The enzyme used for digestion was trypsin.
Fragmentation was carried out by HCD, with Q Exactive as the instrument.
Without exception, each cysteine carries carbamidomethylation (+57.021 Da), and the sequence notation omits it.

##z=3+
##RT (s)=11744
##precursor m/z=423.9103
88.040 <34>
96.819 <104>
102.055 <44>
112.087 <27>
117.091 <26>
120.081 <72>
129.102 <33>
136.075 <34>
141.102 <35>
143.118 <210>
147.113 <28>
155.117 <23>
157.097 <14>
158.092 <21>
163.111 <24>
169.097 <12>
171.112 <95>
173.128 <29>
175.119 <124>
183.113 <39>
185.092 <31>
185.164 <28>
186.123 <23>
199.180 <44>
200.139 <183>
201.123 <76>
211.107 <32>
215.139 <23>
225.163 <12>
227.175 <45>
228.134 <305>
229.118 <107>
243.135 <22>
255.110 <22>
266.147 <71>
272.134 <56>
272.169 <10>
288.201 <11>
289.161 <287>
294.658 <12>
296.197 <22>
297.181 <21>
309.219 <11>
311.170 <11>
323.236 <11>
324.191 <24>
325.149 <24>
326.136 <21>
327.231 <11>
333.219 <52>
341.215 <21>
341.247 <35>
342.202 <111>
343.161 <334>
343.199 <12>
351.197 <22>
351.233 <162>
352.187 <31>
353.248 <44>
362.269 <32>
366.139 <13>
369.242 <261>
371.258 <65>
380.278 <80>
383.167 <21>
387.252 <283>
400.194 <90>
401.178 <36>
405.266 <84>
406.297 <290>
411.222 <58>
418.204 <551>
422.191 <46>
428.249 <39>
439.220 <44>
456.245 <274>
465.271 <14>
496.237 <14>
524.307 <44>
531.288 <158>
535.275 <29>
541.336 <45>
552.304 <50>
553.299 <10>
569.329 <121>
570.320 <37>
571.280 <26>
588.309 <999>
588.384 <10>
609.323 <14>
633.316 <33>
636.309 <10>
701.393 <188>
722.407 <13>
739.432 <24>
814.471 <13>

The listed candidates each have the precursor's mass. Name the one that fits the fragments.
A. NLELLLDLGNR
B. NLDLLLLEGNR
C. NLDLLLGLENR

C (NLDLLLGLENR).

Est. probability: 0.99
Peaks accounted for:
- 588.309: y_5
- 418.204: y_3
- 343.161: b_3
- 228.134: b_2
- 289.161: y_2
- 456.245: b_4
- 143.118: int LG-CO
- 701.393: y_6
- 200.139: a_2
- 531.288: y_4
- 175.119: y_1
- 569.329: b_5
- 342.202: int LDL
- 229.118: int LD
- 171.112: int LG
- 400.194: y_3-H2O
- 201.123: int LD-CO
- 266.147: y_4^2
- 272.134: y_2-NH3
- 552.304: b_5-NH3
- 541.336: a_5
- 227.175: int LL
- 102.055: imm(E)
- 199.180: int LL-CO
- 439.220: b_4-NH3
- 428.249: a_4
- 401.178: y_3-NH3
- 88.040: imm(D)
- 211.107: b_2-NH3
- 112.087: imm(R-NH3)
- 571.280: y_5-NH3
- 325.149: b_3-H2O
- 739.432: b_7
- 215.139: int LE-CO
- 351.197: y_6^2
- 243.135: int LE
- 158.092: y_1-NH3
- 326.136: b_3-NH3
- 722.407: b_7-NH3
- 814.471: y_7
- 294.658: y_5^2